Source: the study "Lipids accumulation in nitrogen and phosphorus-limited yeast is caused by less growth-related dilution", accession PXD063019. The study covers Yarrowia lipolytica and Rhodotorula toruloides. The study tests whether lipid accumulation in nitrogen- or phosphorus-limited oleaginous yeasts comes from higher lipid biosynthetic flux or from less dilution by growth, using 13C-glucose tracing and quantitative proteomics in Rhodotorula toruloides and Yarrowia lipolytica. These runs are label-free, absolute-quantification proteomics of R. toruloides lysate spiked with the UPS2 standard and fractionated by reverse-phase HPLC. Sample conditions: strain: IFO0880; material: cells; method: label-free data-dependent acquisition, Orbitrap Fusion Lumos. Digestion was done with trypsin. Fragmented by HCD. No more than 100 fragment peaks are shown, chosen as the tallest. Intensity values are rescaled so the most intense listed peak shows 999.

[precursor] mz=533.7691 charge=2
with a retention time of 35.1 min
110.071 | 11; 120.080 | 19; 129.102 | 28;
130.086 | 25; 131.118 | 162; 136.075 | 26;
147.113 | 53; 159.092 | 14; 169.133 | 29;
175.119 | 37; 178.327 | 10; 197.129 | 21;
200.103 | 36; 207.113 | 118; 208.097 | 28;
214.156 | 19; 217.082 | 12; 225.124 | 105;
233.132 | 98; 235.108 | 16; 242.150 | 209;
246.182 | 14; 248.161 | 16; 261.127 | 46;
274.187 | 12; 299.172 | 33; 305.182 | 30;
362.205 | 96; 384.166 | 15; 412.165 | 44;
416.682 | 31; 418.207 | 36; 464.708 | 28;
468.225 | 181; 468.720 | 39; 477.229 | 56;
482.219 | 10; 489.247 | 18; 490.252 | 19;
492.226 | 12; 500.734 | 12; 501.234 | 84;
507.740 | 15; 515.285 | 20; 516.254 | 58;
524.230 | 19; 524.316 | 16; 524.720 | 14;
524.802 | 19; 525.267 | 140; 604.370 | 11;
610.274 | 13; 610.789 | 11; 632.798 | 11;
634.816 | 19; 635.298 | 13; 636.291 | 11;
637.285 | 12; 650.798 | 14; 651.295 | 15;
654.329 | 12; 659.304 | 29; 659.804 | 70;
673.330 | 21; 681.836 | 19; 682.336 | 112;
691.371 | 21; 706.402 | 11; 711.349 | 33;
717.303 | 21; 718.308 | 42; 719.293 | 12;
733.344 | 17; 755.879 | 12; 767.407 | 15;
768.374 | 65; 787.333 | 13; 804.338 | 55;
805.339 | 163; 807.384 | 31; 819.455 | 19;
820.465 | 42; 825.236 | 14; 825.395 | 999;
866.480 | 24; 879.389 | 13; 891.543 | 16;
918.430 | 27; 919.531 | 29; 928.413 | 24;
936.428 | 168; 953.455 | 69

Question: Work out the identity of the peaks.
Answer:
ion	m/z
y1 +K	147.113
y2 +T	248.161
y3 +G	305.182
y4 +G	362.205
y5 +Y	525.267
y6 +W	711.349
y7 +G	768.374
y8 +G	825.395
y9 +Q	953.455
y9^2+	477.229
b2 +LQ	242.150
b3 +G	299.172
y1-H2O	129.102
y1-NH3	130.086
y8-H2O	807.384
y9-NH3	936.428
y9-H2O^2+	468.225
y9-NH3^2+	468.720
b2-NH3	225.124
a2	214.156
imm. Y	136.075
imm. W	159.092

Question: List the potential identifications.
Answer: LQGGWYGGTK
Confidence in the match: 99%